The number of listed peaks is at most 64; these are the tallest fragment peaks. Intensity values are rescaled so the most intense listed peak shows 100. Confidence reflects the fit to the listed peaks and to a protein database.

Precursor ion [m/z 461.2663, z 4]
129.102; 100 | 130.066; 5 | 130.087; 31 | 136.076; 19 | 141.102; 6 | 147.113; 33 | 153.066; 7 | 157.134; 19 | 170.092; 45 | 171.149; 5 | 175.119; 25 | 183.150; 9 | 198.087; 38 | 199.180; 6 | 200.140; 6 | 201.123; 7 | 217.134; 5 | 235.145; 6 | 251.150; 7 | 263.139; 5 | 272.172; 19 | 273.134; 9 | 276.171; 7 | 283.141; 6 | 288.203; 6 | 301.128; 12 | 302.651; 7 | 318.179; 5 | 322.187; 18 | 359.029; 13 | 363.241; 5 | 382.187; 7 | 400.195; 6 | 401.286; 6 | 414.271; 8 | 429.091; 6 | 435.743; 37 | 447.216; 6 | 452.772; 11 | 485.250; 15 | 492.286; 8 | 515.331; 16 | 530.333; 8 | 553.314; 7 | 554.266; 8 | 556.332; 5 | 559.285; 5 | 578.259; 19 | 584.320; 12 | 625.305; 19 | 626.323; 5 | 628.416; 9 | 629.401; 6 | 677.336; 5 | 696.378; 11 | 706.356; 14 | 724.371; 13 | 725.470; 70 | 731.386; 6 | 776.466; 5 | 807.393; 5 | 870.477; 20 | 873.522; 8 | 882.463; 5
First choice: ALHYVFKIPNRGEAVK
Estimated confidence: 0.99
Other candidates: none
Molecular formula: C86H136N24O21
Theoretical neutral mass: 1841.0312 Da
Intensity explained: 41%
Bond coverage: 8 of 15
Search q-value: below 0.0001
Protein match: Glyoxalase domain containing 4 (EmuJ_000894300, A0A068Y934)
Organism: Echinococcus multilocularis
Precursor neutral mass: 1841.036 Da
Residues whose order the peaks leave open: A1-L2, P9-V15
Assigned peaks: 129.102 y1-H2O+ | 435.743 y8++ | 147.113 y1+ | 130.087 y1-NH3+ | 870.477 y8+ | 625.305 PNRGEA internal | 136.076 imm. Y | 157.134 a2+ | 322.187 b3+ | 485.250 b4+ | 584.320 b5+ | 492.286 y9++ | 554.266 PNRGE internal | 553.314 y14+++ | 731.386 b6+ | 400.195 HYV internal | 556.332 y10++

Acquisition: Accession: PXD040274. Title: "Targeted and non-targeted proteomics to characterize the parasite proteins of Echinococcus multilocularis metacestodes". Sample from Echinococcus multilocularis. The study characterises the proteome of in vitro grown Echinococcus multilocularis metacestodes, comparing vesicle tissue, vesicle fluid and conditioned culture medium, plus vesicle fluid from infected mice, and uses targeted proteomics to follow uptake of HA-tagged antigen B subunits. Vesicle tissue lysed in 8 M urea, reduced, alkylated, short SDS-PAGE, lane cut into five slices, in-gel trypsin digestion; nanoLC C18 40-min gradient on Q Exactive, data-dependent top-10 label-free acquisition. Sample details: material: metacestode vesicle tissue; method: nanoLC C18, Q Exactive, data-dependent label-free. The proteins were cleaved with trypsin. Fragmentation used: HCD.